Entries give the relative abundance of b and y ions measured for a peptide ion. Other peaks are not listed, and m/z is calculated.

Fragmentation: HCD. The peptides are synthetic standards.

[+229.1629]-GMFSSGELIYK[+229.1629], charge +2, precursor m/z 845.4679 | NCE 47
287.192 100 b1+
376.276 56 y1+
418.232 82 b2+
539.339 37 y2+
565.301 41 b3+
652.333 24 b4+
652.423 5 y3+
739.365 15 b5+
796.386 31 b6+
925.429 68 b7+
1038.513 13 b8+

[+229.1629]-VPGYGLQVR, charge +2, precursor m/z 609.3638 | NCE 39
175.119 25 y1+
274.187 3 y2+
329.239 68 b1+
402.246 2 y3+
445.248 3 y8++
483.313 5 b3+
515.330 2 y4+
572.352 4 y5+
646.376 4 b4+
703.398 20 b5+
735.415 3 y6+
792.436 10 y7+
816.482 9 b6+
889.489 100 y8+
944.540 5 b7+

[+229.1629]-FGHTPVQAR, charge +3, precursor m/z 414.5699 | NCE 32
175.119 17 y1+
246.156 5 y2+
285.672 25 y5++
286.163 41 b3++
336.195 1 y6++
336.687 18 b4++
374.215 25 y3+
377.239 8 b1+
385.213 1 b5++
434.260 61 b2+
434.748 1 b6++
473.283 30 y4+
534.295 3 b8++
570.336 100 y5+
571.319 50 b3+
671.383 7 y6+
672.367 6 b4+

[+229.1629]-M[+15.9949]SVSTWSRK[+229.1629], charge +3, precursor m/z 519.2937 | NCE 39
266.692 10 y2++
310.208 7 y3++
376.276 49 y1+
377.206 4 b1+
403.248 17 y4++
453.772 12 y5++
464.238 6 b2+
497.288 13 y6++
546.822 100 y7++
563.306 5 b3+
590.338 74 y8++
619.409 2 y3+
650.338 7 b4+
751.386 5 b5+
993.568 4 y6+